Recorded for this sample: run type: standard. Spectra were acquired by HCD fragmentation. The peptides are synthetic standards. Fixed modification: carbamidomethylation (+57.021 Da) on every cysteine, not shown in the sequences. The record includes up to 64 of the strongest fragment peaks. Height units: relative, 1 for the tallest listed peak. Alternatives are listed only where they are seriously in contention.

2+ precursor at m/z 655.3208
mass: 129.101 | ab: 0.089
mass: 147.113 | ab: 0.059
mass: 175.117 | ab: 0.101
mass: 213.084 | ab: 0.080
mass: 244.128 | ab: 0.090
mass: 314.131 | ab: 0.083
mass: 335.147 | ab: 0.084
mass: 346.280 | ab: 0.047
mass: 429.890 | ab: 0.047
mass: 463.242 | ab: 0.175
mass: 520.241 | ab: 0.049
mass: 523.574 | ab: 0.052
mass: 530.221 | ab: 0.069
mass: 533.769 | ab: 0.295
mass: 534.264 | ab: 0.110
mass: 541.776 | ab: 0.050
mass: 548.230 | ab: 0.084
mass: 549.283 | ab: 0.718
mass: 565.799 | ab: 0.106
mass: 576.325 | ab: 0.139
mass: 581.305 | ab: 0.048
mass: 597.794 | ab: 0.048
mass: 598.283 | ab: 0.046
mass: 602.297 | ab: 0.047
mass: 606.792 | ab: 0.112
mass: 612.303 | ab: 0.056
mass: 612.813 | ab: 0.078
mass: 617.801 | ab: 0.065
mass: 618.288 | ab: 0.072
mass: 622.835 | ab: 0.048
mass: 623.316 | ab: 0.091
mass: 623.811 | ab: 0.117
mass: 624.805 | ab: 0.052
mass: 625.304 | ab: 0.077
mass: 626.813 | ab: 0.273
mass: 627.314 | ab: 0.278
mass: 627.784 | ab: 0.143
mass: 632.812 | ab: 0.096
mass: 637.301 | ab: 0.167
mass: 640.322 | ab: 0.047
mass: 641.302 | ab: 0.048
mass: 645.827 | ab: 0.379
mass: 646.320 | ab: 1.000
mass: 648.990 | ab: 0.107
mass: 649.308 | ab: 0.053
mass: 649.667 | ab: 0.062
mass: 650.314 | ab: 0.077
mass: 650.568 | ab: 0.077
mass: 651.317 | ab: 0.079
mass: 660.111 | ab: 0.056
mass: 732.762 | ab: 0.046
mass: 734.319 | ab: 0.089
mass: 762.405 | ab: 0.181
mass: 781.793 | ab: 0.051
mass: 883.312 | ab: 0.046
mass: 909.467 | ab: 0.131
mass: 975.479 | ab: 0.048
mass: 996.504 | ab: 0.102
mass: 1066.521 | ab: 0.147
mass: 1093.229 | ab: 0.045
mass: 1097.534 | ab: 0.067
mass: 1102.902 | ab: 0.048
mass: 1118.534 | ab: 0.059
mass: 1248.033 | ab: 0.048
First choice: PDTSFWIKCR 0.99
Elemental formula: C59H88N16O16S
Share of listed intensity explained: 46%
Precursor neutral mass: 1308.627 Da
Residues the ladder does not order: none
Assigned peaks: 175.117 y_1, 213.084 b_2, 314.131 b_3, 335.147 y_2, 463.242 y_3, 530.221 b_5-H2O, 534.264 internal-SFWI, 548.230 b_5, 549.283 y_8(2+), 576.325 y_4, 597.794 y_9-H2O(2+), 598.283 y_9-NH3(2+), 606.792 y_9(2+), 646.320 p-H2O(2+), 734.319 b_6, 762.405 y_5, 909.467 y_6, 975.479 b_8, 996.504 y_7, 1097.534 y_8